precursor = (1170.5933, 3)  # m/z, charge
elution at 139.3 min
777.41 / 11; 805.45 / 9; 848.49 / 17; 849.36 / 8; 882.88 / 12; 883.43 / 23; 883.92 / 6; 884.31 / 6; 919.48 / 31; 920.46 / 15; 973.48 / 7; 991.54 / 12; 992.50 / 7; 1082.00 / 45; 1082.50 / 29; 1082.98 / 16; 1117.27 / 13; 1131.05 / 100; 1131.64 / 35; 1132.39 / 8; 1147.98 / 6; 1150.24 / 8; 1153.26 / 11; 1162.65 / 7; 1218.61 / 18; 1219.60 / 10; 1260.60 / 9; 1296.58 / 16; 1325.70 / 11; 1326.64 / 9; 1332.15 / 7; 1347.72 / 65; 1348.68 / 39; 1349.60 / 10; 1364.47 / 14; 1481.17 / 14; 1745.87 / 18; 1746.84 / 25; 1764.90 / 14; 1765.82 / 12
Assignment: (tmtpro)-DSVGAASVNLEPSDVPQDVYSGVAAQVEVFR (90%)
Mods: a TMTpro tag on the N-terminus; Formula: C147[13C]7H242N38[15N]2O53; Calculated monoisotopic mass: 3508.7646 Da; Precursor error: -1.9 ppm; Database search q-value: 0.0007; Protein match: DNA-directed RNA polymerase, mitochondrial (POLRMT, O00411); Residues: 937-967; Observed mass: 3508.758 Da; Residues the ladder does not order: D1-A6, S7-V8, N9-E11, P12-V15, P16-V19, S21-V23, Q26-V27, E28-R31
Peaks accounted for: 777.41 (y6) | 848.49 (y7 +A) | 919.48 (y8 +A) | 1162.65 (y11 +SGV) | 1325.70 (y12 +Y) | 1764.90 (y16) | 883.43 (y16^2+) | 1082.00 (y20^2+) | 1260.60 (y23^2+ +NLE) | 805.45 (b6) | 991.54 (b8 +SV) | 1347.72 (b11 +NLE) | 1745.87 (b15) | 1296.58 (b23^2+) | 1332.15 (b24^2+ +A) | 1481.17 (b27^2+ +AQV) | 1746.84 (y16-H2O) | 973.48 (b8-H2O) | 849.36 (y7 13C) | 920.46 (y8 13C) | 992.50 (b8 13C) | 1326.64 (y12 13C) | 1348.68 (b11 13C) | 1765.82 (y16 13C)

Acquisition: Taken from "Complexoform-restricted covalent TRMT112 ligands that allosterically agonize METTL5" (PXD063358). The sample originates from Homo sapiens. Proteins were proteolysed with trypsin. The experiment used CID for fragmentation. MS2 resolution: low (0.5 m/z tolerance).